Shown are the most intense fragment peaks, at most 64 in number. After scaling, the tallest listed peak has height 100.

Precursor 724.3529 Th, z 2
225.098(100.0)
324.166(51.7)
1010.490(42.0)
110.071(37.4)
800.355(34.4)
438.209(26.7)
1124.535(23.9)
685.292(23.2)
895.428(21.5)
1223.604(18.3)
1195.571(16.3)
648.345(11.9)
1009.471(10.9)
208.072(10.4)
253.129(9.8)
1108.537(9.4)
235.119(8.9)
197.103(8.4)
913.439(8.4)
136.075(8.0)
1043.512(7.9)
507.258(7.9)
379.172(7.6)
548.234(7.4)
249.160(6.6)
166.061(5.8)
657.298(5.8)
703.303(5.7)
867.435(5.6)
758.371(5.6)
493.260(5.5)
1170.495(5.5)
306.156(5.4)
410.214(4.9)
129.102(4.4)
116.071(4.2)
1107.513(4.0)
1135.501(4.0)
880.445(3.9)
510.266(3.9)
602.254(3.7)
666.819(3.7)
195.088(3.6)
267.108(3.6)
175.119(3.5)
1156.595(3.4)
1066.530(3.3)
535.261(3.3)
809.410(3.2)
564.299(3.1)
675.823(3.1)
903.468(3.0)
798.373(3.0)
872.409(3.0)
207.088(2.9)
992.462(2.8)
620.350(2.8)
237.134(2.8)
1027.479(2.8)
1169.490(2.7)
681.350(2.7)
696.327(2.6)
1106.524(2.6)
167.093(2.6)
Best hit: SHVNPLPTGYEHP
Chance of being right: 99%
Runners-up: nothing close
Elemental formula: C65H94N18O20
Calculated mass: 1446.6892 Da
Explained intensity: 77%
Backbone bonds with an ion: 11 of 12
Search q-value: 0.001
Protein match: Cytochrome c oxidase subunit 6A2, mitochondrial (COX6A2, Q02221)
Residues: 85-97
Fragment annotation: y1 = 116.071, y2 = 253.129, y5 = 602.254, y6 = 703.303, y7 = 800.355, y8 = 913.439, y9 = 1010.490, y10 = 1124.535, y11 = 1223.604, b2 = 225.098, b3 = 324.166, b4 = 438.209, b5 = 535.261, b6 = 648.345, b9 = 903.468, b10 = 1066.530, b11 = 1195.571, b12 2+ = 666.819, y2-H2O = 235.119, y6-H2O = 685.292, y8-H2O = 895.428, y10-H2O = 1106.524, y10-NH3 = 1107.513, b2-H2O = 207.088, b3-H2O = 306.156, a2 = 197.103, a4 = 410.214, a6 = 620.350, HV internal = 237.134, EH internal = 267.108, PTGYE internal = 548.234, Imm-H = 110.071, Imm-Y = 136.075

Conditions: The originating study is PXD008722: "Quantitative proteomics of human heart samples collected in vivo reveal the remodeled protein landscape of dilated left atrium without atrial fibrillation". The sample analysed here came from Homo sapiens. Sample conditions: material: right atrium biopsy; clinical group: mitral valve regurgitation; fraction: 4. Digestion enzyme: trypsin. Instrument used: Q Exactive. Fragmentation used: HCD.